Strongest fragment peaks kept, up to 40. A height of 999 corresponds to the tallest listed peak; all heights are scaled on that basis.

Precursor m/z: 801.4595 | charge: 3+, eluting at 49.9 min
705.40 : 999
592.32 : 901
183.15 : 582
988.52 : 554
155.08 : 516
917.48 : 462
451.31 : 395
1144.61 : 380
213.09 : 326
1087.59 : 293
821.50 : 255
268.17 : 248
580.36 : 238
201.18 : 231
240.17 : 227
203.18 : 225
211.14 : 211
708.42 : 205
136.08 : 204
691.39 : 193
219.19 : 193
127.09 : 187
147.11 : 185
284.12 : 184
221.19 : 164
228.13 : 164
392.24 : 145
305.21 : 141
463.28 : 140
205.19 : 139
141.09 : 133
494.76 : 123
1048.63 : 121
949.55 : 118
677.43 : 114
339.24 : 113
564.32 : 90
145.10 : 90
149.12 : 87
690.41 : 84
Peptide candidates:
- [iTRAQ8plex]-SAELPDAVGPIVQLQEK[iTRAQ8plex], confident, 99%
PTMs: an iTRAQ 8-plex tag on the N-terminus and an iTRAQ 8-plex tag on K17
Precursor error: -4.6 ppm
Intensity explained: 77%
Bonds covered: 14 of 16
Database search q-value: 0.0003
Precursor neutral mass: 2401.357 Da
Assignments:
y1: 451.31
y2: 580.36
y3: 708.42
y4: 821.50
y5: 949.55
y6: 1048.63
b1: 392.24
b2: 463.28
b3: 592.32
b4: 705.40
b6: 917.48
b7: 988.52
b8: 1087.59
b9: 1144.61
y3-H2O: 690.41
y3-NH3: 691.39
a3: 564.32
internal GP-CO: 127.09
internal GP: 155.08
internal LP-CO: 183.15
internal LP: 211.14
internal PD: 213.09
internal VQ: 228.13
internal GPI: 268.17
internal PDA: 284.12

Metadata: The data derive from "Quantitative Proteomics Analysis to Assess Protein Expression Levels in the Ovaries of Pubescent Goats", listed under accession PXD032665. Material from Capra hircus was analysed. Conditions of this sample: strain: Anhui white goat; material: ovary; itraq mix: prepubertal and pubertal ovaries. The protein sample was treated with trypsin for digestion. Mass spectrometer: Q Exactive HF.